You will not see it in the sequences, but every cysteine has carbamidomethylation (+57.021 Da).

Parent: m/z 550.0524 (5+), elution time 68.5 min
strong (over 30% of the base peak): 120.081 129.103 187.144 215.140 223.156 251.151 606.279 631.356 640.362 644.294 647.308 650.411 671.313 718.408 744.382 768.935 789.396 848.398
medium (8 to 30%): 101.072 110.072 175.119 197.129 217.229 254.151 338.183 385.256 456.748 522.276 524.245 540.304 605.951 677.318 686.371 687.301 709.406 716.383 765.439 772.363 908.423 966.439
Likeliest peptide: DKEDTQVDSEARPMKDETFGEYR, probability 0.90
PTMs: none
Calculated monoisotopic mass: 2745.2188 Da
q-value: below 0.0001
Protein's organism: Homo sapiens
Peak labels: 101.072: imm. Q, 120.081: imm. F, 175.119: y1, 338.183: y2, 524.245: y4, 605.951: y15+++, 644.294: y16+++, 671.313: y5, 677.318: y17+++, 772.363: y6, 908.423: y15++

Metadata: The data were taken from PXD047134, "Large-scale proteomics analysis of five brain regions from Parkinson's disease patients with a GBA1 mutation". Species: Homo sapiens. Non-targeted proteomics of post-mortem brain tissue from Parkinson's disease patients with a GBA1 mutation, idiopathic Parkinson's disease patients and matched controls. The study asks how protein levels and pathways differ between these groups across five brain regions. The sample: material: brain tissue; clinical group: idiopathic Parkinson's disease. The digest was prepared with trypsin. The mass spectrometer used was Q Exactive HF, with HCD as the fragmentation method.